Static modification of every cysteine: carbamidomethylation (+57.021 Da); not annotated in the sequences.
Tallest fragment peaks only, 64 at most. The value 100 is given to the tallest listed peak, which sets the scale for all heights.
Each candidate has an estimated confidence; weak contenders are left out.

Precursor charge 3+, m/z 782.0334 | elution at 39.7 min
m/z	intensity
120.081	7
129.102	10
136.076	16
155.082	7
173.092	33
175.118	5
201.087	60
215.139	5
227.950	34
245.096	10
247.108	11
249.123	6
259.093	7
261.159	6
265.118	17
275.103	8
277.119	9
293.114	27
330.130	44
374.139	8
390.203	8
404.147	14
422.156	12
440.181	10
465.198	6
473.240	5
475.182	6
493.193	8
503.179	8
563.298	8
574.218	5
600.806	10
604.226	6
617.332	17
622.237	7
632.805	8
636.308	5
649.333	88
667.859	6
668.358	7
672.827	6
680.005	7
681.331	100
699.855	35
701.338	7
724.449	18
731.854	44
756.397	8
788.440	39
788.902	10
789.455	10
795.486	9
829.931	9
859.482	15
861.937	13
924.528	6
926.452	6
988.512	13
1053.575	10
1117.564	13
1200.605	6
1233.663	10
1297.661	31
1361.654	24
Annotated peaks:
y1 +R 175.118
y5 563.298
y7 +PK 788.440
y8 +A 859.482
y10 +EE 1117.564
y11^2 +M[Oxidation] 632.805
y12 +P 1361.654
y12^2 681.331
y13^2 +T 731.854
y15^2 +FL 861.937
y16^2 +E 926.452
b2 +AE 201.087
b3 +E 330.130
b4 +Y 493.193
b5 +E 622.237
y7-CH4SO 724.449
y8-CH4SO 795.486
y9-CH4SO 924.528
y10-CH4SO 1053.575
y11-CH4SO 1200.605
y11-CH4SO^2 600.806
y12-CH4SO 1297.661
y12-CH4SO^2 649.333
y13-CH4SO^2 699.855
y15-CH4SO^2 829.931
b4-H2O 475.182
b5-H2O 604.226
a2 173.092
a4 465.198
internal-LT 215.139
internal-PM[Oxidation] 245.096
internal-EF-CO 249.123
internal-EE 259.093
internal-FL 261.159
internal-EY-CO 265.118
internal-EY-H2O 275.103
internal-EF 277.119
internal-EY 293.114
internal-PM[Oxidation]E 374.139
internal-EFL 390.203
internal-EEY-H2O 404.147
internal-EEY 422.156
internal-YEF 440.181
internal-PM[Oxidation]EE 503.179
internal-PM[Oxidation]EEA 574.218
immonium F 120.081
immonium Y 136.076
Suggested sequence: AEEYEFLTPM[Oxidation]EEAPKGM[Oxidation]LAR [almost certain, 99%]
Precursor mass error: +0.9 ppm; Share of listed intensity explained: 83%; Backbone bonds with an ion: 12 of 19; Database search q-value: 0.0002; Neutral mass: 2343.078 Da

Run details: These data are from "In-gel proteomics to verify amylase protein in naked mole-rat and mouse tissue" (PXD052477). Organisms in this study: Mus musculus and Heterocephalus glaber. Sample conditions: extract: in-gel tryptic digest. Enzyme used for proteolysis: trypsin. Instrument: Orbitrap Exploris 480; fragmentation: HCD.